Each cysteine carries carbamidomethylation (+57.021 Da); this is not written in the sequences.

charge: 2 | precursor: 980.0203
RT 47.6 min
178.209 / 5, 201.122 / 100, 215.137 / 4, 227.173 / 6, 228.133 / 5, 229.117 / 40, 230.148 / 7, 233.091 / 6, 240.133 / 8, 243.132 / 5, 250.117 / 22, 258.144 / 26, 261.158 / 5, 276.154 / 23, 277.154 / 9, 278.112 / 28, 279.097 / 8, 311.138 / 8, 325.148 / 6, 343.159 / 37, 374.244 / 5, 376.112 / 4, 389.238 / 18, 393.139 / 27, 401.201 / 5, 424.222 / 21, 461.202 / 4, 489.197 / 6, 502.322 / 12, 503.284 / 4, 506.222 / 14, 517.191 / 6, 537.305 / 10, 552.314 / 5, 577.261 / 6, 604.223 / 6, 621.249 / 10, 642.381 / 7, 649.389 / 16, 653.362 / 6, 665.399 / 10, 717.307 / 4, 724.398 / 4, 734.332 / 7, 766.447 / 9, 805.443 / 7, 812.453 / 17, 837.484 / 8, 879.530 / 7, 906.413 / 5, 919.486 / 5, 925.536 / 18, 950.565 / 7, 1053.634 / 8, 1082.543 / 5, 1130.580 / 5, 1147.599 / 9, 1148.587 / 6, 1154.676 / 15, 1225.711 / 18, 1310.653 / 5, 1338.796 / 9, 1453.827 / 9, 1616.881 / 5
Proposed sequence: DINYDLATKLYFLLEK (99%)
Mods: none
Monoisotopic mass: 1958.0401 Da
Source protein: Uncharacterized protein (Fjoh_2066, A5FI72)
Organism: Flavobacterium johnsoniae
Neutral mass: 1958.026 Da
Peak labels: 276.15 y2, 389.24 y3, 502.32 y4, 649.39 y5, 812.45 y6, 925.54 y7, 1053.63 y8, 1154.68 y9, 1225.71 y10, 1338.80 y11, 1453.83 y12, 1616.88 y13, 229.12 b2, 343.16 b3, 506.22 b4, 621.25 b5, 734.33 b6, 906.41 b8, 1147.60 b10, 1310.65 b11, 258.14 y2-H2O, 325.15 b3-H2O, 489.20 b4-NH3, 604.22 b5-NH3, 717.31 b6-NH3, 201.12 a2, 215.14 LE-CO internal, 227.17 LL internal, 228.13 IN internal, 230.15 TK internal, 243.13 LE internal, 250.12 NY-CO internal, 261.16 FL internal, 277.15 LY internal, 278.11 NY internal, 279.10 YD internal, 311.14 YF internal, 374.24 FLL internal, 393.14 NYD internal, 401.20 DLAT internal, 424.22 LYF internal, 503.28 FLLE internal, 537.31 LYFL internal, 552.31 KLYF internal

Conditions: Taxon: Flavobacterium johnsoniae UW101. Proteins were digested with trypsin. Acquisition was done on Orbitrap Fusion Lumos.